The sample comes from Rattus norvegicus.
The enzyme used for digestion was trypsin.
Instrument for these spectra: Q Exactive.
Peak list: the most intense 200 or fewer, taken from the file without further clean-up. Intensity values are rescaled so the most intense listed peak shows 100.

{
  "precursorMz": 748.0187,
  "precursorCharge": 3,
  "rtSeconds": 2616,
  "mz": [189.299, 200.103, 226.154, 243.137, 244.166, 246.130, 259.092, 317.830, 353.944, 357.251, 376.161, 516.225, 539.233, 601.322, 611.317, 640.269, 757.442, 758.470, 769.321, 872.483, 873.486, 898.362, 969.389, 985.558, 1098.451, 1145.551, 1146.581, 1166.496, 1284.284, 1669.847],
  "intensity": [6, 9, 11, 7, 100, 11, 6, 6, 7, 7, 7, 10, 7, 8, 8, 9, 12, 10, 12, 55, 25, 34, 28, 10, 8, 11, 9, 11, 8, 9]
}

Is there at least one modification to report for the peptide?
Yes, this peptide carries carbamidomethylation on C2 and carbamidomethylation on C10.

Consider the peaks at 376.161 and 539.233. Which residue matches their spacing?
The gap is 163.072, which matches tyrosine (Y), residue mass 163.063.

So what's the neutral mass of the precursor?
2241.034 Da, from (m/z − 1.00728) × 3.

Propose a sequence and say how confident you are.
KC[Carbamidomethyl]SYTEEAQC[Carbamidomethyl]IDGTIEIPK
How sure: confident, 99%

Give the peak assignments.
ion	m/z
internal AQ	200.103
y2-H2O	226.154
y2	244.166
internal EE	259.092
y3	357.251
b3	376.161
b4	539.233
b5	640.269
y7	757.442
b6	769.321
y8	872.483
y8 iso1	873.486
b7	898.362
b8	969.389
y9	985.558

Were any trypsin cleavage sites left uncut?
n = 1; after K1.

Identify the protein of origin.
Beta-2-glycoprotein 1 (Apoh, P26644), residues 258 to 276.

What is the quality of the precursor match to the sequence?
Theoretical m/z = 748.0171, thus error = +2.2 ppm.

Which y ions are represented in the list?
y2, y3, y7, y8 and y9.